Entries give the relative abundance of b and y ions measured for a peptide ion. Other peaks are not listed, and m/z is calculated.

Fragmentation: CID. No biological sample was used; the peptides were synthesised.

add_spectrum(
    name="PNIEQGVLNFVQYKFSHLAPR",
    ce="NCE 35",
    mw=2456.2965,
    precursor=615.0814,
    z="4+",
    ms2=[
    (803.928, 100, "y13^2"),
    (860.470, 72, "y14^2"),
    (749.408, 53, "y19^3"),
    (746.907, 52, "y12^2"),
    (673.372, 46, "y11^2"),
    (738.378, 42, "b7"),
    (705.706, 38, "b18^3"),
    (573.982, 38, "y14^3"),
    (668.699, 34, "y17^3"),
    (559.809, 33, "y9^2"),
    (851.462, 25, "b8"),
    (498.273, 21, "y12^3"),
    (456.293, 21, "y4"),
    (536.288, 20, "y13^3"),
    (639.310, 19, "b6"),
    (449.251, 19, "y11^3"),
    (212.103, 17, "b2"),
    (965.505, 17, "b9"),
    (343.209, 16, "y3"),
    (454.230, 15, "b4"),
    (593.352, 14, "y5"),
    (623.838, 12, "y10^2"),
    (827.452, 12, "y7"),
    (582.288, 12, "b5"),
    (478.277, 11, "y8^2"),
    (680.384, 11, "y6"),
    (325.187, 10, "b3"),
    (297.180, 10, "y5^2"),
    (414.230, 8, "y7^2"),
    (1112.573, 8, "b10"),
    (711.713, 7, "y18^3"),
    (272.172, 7, "y2"),
    (955.547, 6, "y8"),
    (416.228, 5, "y10^3"),
    (1001.513, 4, "b17^2"),
    (910.004, 3, "y15^2"),
    (932.983, 3, "b16^2"),
    (373.542, 2, "y9^3"),
    (1118.611, 2, "y9"),
    (340.696, 2, "y6^2"),
    (889.467, 2, "b15^2"),
    (761.736, 2, "b20^3"),
    (1058.055, 2, "b18^2"),
    (1211.642, 1, "b11"),
    (227.466, 1, "y6^3"),
    (175.119, 1, "y1"),
    (1246.669, 1, "y10"),
    (276.489, 1, "y7^3"),
    (815.933, 1, "b14^2"),
    (1339.700, 1, "b12"),
    (319.187, 1, "y8^3"),
    (198.455, 1, "y5^3"),
    (1502.764, 1, "b13"),
    (1093.573, 1, "b19^2"),
    (1123.608, 1, "y19^2"),
    (1492.806, 1, "y12"),
    (1142.100, 1, "b20^2"),
    (1180.629, 1, "y20^2")
]
)

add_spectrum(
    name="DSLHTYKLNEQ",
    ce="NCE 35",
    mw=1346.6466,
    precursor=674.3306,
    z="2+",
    ms2=[
    (895.452, 100, "y7"),
    (794.404, 57, "y6"),
    (453.209, 37, "b4"),
    (601.296, 32, "b10^2"),
    (616.817, 31, "y10^2"),
    (554.257, 30, "b5"),
    (1201.585, 27, "b10"),
    (631.341, 27, "y5"),
    (1072.542, 25, "b9"),
    (717.320, 22, "b6"),
    (1032.511, 21, "y8"),
    (958.499, 18, "b8"),
    (845.415, 15, "b7"),
    (390.162, 11, "y3"),
    (573.301, 10, "y9^2"),
    (503.246, 10, "y4"),
    (276.119, 5, "y2"),
    (423.211, 2, "b7^2"),
    (277.632, 2, "b5^2"),
    (316.150, 1, "b3"),
    (316.174, 1, "y5^2"),
    (1145.595, 1, "y9"),
    (448.230, 1, "y7^2"),
    (203.066, 1, "b2"),
    (359.164, 1, "b6^2"),
    (397.706, 1, "y6^2"),
    (1232.627, 1, "y10")
]
)

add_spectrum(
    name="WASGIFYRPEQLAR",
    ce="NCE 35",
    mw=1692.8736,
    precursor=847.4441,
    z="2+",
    ms2=[
    (713.394, 100, "y6"),
    (1207.589, 67, "b10"),
    (487.299, 53, "y4"),
    (1519.769, 44, "b13"),
    (981.494, 41, "b8"),
    (1179.627, 14, "y9"),
    (675.370, 13, "y11^2"),
    (718.886, 13, "y12^2"),
    (825.393, 12, "b7"),
    (1448.732, 11, "b12"),
    (515.261, 10, "b5"),
    (1335.648, 8, "b11"),
    (590.317, 6, "y9^2"),
    (754.404, 6, "y13^2"),
    (662.330, 6, "b6"),
    (359.240, 5, "y3"),
    (1078.547, 4, "b9"),
    (258.124, 4, "b2"),
    (616.341, 4, "y5"),
    (724.870, 4, "b12^2"),
    (1032.558, 4, "y8"),
    (345.156, 4, "b3"),
    (402.177, 4, "b4"),
    (668.328, 3, "b11^2"),
    (760.388, 3, "b13^2"),
    (516.783, 3, "y8^2"),
    (646.859, 3, "y10^2"),
    (869.495, 3, "y7"),
    (604.298, 2, "b10^2"),
    (435.251, 1, "y7^2"),
    (1436.765, 1, "y12"),
    (1349.732, 1, "y11"),
    (491.251, 1, "b8^2"),
    (246.156, 1, "y2"),
    (1292.711, 1, "y10"),
    (1507.802, 1, "y13")
]
)

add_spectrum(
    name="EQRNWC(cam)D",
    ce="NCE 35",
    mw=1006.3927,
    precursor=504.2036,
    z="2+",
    ms2=[
    (437.685, 100, "b6^2"),
    (294.075, 56, "y2"),
    (480.155, 31, "y3"),
    (714.332, 28, "b5"),
    (439.682, 20, "y6^2"),
    (750.299, 18, "y5"),
    (874.362, 11, "b6"),
    (258.108, 9, "b2"),
    (528.253, 9, "b4"),
    (594.198, 8, "y4"),
    (878.357, 2, "y6")
]
)

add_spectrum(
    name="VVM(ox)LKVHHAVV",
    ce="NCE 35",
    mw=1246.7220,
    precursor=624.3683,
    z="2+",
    ms2=[
    (565.829, 100, "b10^2"),
    (516.295, 71, "b9^2"),
    (525.300, 21, "y9^2"),
    (823.486, 12, "b7"),
    (480.776, 11, "b8^2"),
    (574.834, 10, "y10^2"),
    (686.427, 10, "b6"),
    (562.310, 8, "y5"),
    (346.180, 8, "b3"),
    (425.251, 8, "y4"),
    (661.378, 6, "y6"),
    (902.557, 6, "y8"),
    (789.473, 5, "y7"),
    (960.545, 4, "b8"),
    (459.264, 4, "b4"),
    (587.359, 3, "b5"),
    (1049.592, 3, "y9"),
    (1031.582, 3, "b9"),
    (199.144, 2, "b2"),
    (412.247, 1, "b7^2"),
    (395.240, 1, "y7^2"),
    (294.183, 1, "b5^2"),
    (217.155, 1, "y2"),
    (1130.650, 1, "b10"),
    (343.717, 1, "b6^2"),
    (331.193, 1, "y6^2")
]
)

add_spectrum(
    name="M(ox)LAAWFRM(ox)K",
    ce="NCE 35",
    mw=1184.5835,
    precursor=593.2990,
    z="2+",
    ms2=[
    (854.434, 100, "y6"),
    (783.397, 92, "y5"),
    (261.127, 85, "b2"),
    (925.471, 74, "y7"),
    (332.164, 61, "b3"),
    (463.239, 60, "y7^2"),
    (403.201, 26, "b4"),
    (450.249, 26, "y3"),
    (892.450, 21, "b7"),
    (520.246, 19, "b8^2"),
    (519.781, 16, "y8^2"),
    (1039.485, 14, "b8"),
    (1038.555, 14, "y8"),
    (736.349, 12, "b6"),
    (294.148, 11, "y2"),
    (597.318, 9, "y4"),
    (299.163, 3, "y4^2"),
    (392.202, 3, "y5^2")
]
)

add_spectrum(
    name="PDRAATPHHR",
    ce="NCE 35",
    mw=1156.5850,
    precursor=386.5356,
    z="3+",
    ms2=[
    (273.648, 100, "y4^2"),
    (369.188, 80, "b3"),
    (175.119, 77, "y1"),
    (312.178, 77, "y2"),
    (546.290, 57, "y4"),
    (449.237, 56, "y3"),
    (492.244, 55, "b9^2"),
    (612.310, 45, "b6"),
    (355.185, 39, "b7^2"),
    (423.714, 39, "b8^2"),
    (306.659, 29, "b6^2"),
    (530.773, 28, "y9^2"),
    (511.262, 25, "b5"),
    (473.260, 25, "y8^2"),
    (225.122, 19, "y3^2"),
    (324.172, 14, "y5^2"),
    (846.422, 13, "b8"),
    (440.225, 12, "b4"),
    (256.135, 12, "b5^2"),
    (213.087, 10, "b2"),
    (185.098, 10, "b3^2"),
    (395.209, 6, "y7^2"),
    (156.593, 4, "y2^2"),
    (647.337, 3, "y5"),
    (709.363, 1, "b7"),
    (718.374, 1, "y6")
]
)

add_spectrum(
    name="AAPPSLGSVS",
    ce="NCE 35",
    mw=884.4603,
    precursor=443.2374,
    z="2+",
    ms2=[
    (537.303, 100, "b6"),
    (743.393, 85, "y8"),
    (349.172, 66, "y4"),
    (780.425, 38, "b9"),
    (143.081, 13, "b2"),
    (681.357, 10, "b8"),
    (205.118, 7, "y2"),
    (646.341, 6, "y7"),
    (337.187, 3, "b4"),
    (549.288, 3, "y6"),
    (594.325, 2, "b7"),
    (240.134, 2, "b3"),
    (462.256, 2, "y5"),
    (292.150, 2, "y3"),
    (424.219, 2, "b5")
]
)

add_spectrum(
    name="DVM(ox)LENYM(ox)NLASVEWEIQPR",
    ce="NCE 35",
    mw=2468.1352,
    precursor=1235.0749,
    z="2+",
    ms2=[
    (957.479, 100, "y7"),
    (1143.579, 52, "y9"),
    (828.436, 31, "y6"),
    (1214.616, 29, "y10"),
    (1327.700, 25, "y11"),
    (642.357, 20, "y5"),
    (1326.570, 19, "b11"),
    (400.230, 18, "y3"),
    (1512.671, 17, "b13"),
    (1056.547, 16, "y8"),
    (1255.533, 10, "b10"),
    (513.314, 10, "y4"),
    (1441.743, 9, "y12"),
    (1641.714, 8, "b14"),
    (1588.779, 7, "y13"),
    (1865.885, 6, "y15"),
    (1413.603, 5, "b12"),
    (881.371, 5, "b7"),
    (1827.793, 4, "b15"),
    (1028.406, 4, "b8"),
    (1054.510, 3, "y17^2"),
    (1751.842, 3, "y14"),
    (1142.449, 3, "b9"),
    (604.265, 3, "b5"),
    (1956.835, 2, "b16"),
    (1128.027, 2, "y18^2"),
    (718.308, 1, "b6"),
    (362.138, 1, "b3"),
    (475.222, 1, "b4"),
    (1994.928, 1, "y16"),
    (1177.561, 1, "y19^2"),
    (876.425, 1, "y14^2"),
    (997.967, 1, "y16^2"),
    (721.375, 1, "y12^2"),
    (933.446, 1, "y15^2"),
    (664.354, 1, "y11^2")
]
)

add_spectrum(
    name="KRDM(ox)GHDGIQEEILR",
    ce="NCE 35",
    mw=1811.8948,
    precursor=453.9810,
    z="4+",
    ms2=[
    (385.517, 100, "b10^3"),
    (513.743, 62, "b9^2"),
    (428.531, 48, "b11^3"),
    (428.690, 48, "b7^2"),
    (659.372, 39, "y5"),
    (401.287, 38, "y3"),
    (471.546, 35, "b12^3"),
    (471.898, 35, "y12^3"),
    (530.330, 33, "y4"),
    (288.203, 30, "y2"),
    (577.772, 24, "b10^2"),
    (422.886, 23, "y11^3"),
    (642.294, 20, "b11^2"),
    (706.815, 19, "b12^2"),
    (175.119, 15, "y1"),
    (509.240, 13, "b13^3"),
    (394.219, 13, "y6^2"),
    (342.831, 11, "b9^3"),
    (371.177, 10, "b6^2"),
    (510.240, 10, "y13^3"),
    (787.431, 8, "y6"),
    (201.147, 6, "y3^2"),
    (633.826, 6, "y11^2"),
    (457.201, 6, "b8^2"),
    (547.266, 4, "b4"),
    (707.343, 4, "y12^2"),
    (330.190, 4, "y5^2"),
    (305.136, 3, "b8^3"),
    (479.272, 3, "y8^2"),
    (274.136, 2, "b4^2"),
    (546.935, 2, "b14^3"),
    (183.093, 2, "b4^3"),
    (265.668, 2, "y4^2"),
    (302.647, 2, "b5^2"),
    (604.287, 2, "b5"),
    (856.373, 1, "b7"),
    (400.230, 1, "b3"),
    (286.129, 1, "b7^3"),
    (200.619, 1, "b3^2"),
    (143.105, 1, "b2^2"),
    (285.203, 1, "b2"),
    (741.346, 1, "b6"),
    (247.787, 1, "b6^3"),
    (144.605, 1, "y2^2")
]
)

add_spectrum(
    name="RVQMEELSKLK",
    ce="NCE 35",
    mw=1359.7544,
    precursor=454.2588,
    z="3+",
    ms2=[
    (475.324, 100, "y4"),
    (384.235, 91, "b3"),
    (515.276, 80, "b4"),
    (588.408, 73, "y5"),
    (644.318, 57, "b5"),
    (773.361, 56, "b6"),
    (717.451, 53, "y6"),
    (294.708, 27, "y5^2"),
    (359.229, 18, "y6^2"),
    (607.832, 16, "b10^2"),
    (322.663, 14, "b5^2"),
    (388.292, 14, "y3"),
    (260.197, 14, "y2"),
    (387.184, 12, "b6^2"),
    (487.242, 11, "b8^2"),
    (846.493, 10, "y7"),
    (256.177, 9, "b2"),
    (551.290, 8, "b9^2"),
    (147.113, 7, "y1"),
    (489.270, 7, "y8^2"),
    (886.445, 6, "b7"),
    (423.750, 6, "y7^2"),
    (238.166, 5, "y4^2"),
    (443.726, 5, "b7^2"),
    (553.300, 4, "y9^2"),
    (973.477, 4, "b8"),
    (192.621, 3, "b3^2"),
    (1101.572, 2, "b9"),
    (602.834, 2, "y10^2"),
    (977.534, 2, "y8"),
    (258.142, 2, "b4^2"),
    (194.650, 1, "y3^2"),
    (1105.592, 1, "y9")
]
)

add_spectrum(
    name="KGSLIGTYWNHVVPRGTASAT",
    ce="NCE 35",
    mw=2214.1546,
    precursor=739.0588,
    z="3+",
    ms2=[
    (859.463, 100, "y9"),
    (678.857, 59, "b12^2"),
    (760.395, 53, "y8"),
    (1044.037, 50, "y20^2"),
    (958.532, 38, "y10"),
    (629.322, 31, "b11^2"),
    (1048.555, 31, "b20^2"),
    (728.391, 18, "b13^2"),
    (915.468, 17, "y17^2"),
    (1120.579, 16, "b10"),
    (858.926, 15, "y16^2"),
    (1013.037, 14, "b19^2"),
    (548.299, 11, "y11^2"),
    (1015.526, 9, "y19^2"),
    (1006.536, 9, "b9"),
    (969.521, 8, "b18^2"),
    (698.360, 7, "y13^2"),
    (657.393, 7, "b7"),
    (1095.591, 6, "y11"),
    (820.456, 6, "b8"),
    (499.324, 5, "b5"),
    (605.320, 5, "y12^2"),
    (830.416, 4, "y15^2"),
    (972.010, 4, "y18^2"),
    (779.892, 4, "y14^2"),
    (663.342, 3, "y7"),
    (556.345, 3, "b6"),
    (934.002, 3, "b17^2"),
    (1209.633, 2, "y12"),
    (386.240, 2, "b4"),
    (507.241, 2, "y6"),
    (854.968, 2, "b15^2"),
    (560.793, 1, "b10^2"),
    (883.478, 1, "b16^2"),
    (776.917, 1, "b14^2"),
    (1257.637, 1, "b11"),
    (450.219, 1, "y5"),
    (503.771, 1, "b9^2"),
    (1455.774, 1, "b13"),
    (1395.713, 1, "y13"),
    (278.135, 1, "y3"),
    (273.156, 1, "b3"),
    (430.235, 1, "y9^2"),
    (349.172, 1, "y4"),
    (1716.845, 1, "y16"),
    (332.175, 1, "y7^2"),
    (250.166, 1, "b5^2"),
    (329.200, 1, "b7^2"),
    (1356.706, 1, "b12"),
    (1558.776, 1, "y14")
]
)